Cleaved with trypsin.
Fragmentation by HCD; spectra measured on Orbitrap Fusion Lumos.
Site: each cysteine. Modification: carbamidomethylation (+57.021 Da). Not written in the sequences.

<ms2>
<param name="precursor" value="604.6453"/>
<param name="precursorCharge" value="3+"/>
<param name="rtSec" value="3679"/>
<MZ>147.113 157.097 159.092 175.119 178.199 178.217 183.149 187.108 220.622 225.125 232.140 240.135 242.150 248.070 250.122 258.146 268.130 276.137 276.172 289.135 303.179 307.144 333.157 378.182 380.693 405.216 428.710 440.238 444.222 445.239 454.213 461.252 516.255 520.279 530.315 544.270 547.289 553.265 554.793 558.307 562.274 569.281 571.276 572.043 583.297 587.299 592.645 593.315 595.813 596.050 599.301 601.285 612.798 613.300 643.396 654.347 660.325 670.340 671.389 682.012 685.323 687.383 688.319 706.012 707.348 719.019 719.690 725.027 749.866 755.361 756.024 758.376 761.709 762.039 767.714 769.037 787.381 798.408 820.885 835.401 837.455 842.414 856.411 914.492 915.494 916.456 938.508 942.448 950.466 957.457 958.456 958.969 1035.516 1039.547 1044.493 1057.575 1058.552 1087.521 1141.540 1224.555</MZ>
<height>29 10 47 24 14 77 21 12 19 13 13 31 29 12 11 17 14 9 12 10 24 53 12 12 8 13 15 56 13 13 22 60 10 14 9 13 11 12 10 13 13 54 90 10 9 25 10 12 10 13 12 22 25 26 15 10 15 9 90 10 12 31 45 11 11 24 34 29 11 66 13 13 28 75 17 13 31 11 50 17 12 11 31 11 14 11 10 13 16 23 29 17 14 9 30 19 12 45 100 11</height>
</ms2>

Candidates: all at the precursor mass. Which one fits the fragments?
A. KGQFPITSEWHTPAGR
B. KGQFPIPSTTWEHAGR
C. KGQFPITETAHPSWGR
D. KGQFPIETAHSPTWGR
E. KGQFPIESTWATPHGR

Select B (KGQFPIPSTTWEHAGR). b and y ions matched to peaks: 10 for A, 20 for B, 10 for C, 9 for D and 9 for E.

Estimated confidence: near certain
Annotated peaks:
  1141.540 y10
  671.389 b6
  571.276 y10(2+)
  755.361 y6
  461.252 b4
  440.238 y4
  569.281 y5
  159.092 imm. W
  856.411 y7
  1044.493 y9
  175.119 y1
  303.179 y3
  957.457 y8
  220.622 y4(2+)
  1057.575 b10
  428.710 y7(2+)
  643.396 a6
  520.279 b10-H2O(2+)
  232.140 y2
  444.222 b4-NH3
  558.307 b5
  562.274 y10-H2O(2+)
  333.157 GQF internal
  837.455 b8-H2O
  378.182 y6(2+)
  842.414 y15(2+)
  749.866 y13(2+)
  938.508 b9-H2O
  1039.547 b10-H2O
  276.137 y5-H2O(2+)